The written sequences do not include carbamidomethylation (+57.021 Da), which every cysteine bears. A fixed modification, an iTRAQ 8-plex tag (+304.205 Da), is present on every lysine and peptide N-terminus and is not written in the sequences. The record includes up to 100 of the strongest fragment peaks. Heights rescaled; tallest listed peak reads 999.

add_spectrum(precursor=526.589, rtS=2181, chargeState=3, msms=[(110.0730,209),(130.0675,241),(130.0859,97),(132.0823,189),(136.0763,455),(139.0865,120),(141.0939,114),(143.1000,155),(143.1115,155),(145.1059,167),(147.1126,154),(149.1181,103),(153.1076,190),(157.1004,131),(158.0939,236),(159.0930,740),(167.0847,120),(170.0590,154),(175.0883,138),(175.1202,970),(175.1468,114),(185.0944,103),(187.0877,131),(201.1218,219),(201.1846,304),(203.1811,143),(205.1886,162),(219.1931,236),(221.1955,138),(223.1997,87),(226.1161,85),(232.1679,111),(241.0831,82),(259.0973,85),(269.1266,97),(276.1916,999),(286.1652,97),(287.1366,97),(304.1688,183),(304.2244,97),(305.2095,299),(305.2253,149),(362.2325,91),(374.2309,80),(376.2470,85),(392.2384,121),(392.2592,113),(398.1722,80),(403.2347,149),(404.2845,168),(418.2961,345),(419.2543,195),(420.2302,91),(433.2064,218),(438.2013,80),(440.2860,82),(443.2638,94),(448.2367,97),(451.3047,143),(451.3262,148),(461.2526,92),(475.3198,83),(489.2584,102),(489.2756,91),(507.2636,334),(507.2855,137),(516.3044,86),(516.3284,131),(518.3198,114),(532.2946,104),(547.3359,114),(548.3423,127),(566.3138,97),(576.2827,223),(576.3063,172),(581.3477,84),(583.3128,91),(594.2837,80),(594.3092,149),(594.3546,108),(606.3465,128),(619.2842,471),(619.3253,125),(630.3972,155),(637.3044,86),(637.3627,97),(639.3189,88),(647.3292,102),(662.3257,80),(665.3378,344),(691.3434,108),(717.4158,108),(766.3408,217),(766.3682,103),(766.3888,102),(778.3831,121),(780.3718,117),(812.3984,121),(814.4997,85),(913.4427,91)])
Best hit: SDSAFFWEER, probability 99%
Modified residues: only the fixed ones
Molecular formula: C65[13C]7H100N17[15N]O22
Monoisotopic mass: 1576.7465 Da
Bonds covered: 8 of 9
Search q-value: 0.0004
Identified fragments: {"158.09": "y1-NH3", "159.09": "Imm-W", "175.12": "y1", "287.14": "y2-NH3", "305.21": "intact tag", "392.24": "b1", "433.21": "y3", "489.26": "b2-H2O", "507.26": "b2", "566.31": "a3", "576.28": "b3-H2O", "594.31": "b3", "619.28": "y4", "647.33": "b4-H2O", "665.34": "b4", "766.34": "y5", "812.40": "b5"}

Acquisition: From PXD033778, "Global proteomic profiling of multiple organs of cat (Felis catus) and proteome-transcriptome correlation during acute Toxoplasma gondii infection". The material is from Felis catus. Experimental condition: time: 7 days post-infection. Proteolytic enzyme: trypsin. The data come from TripleTOF 5600.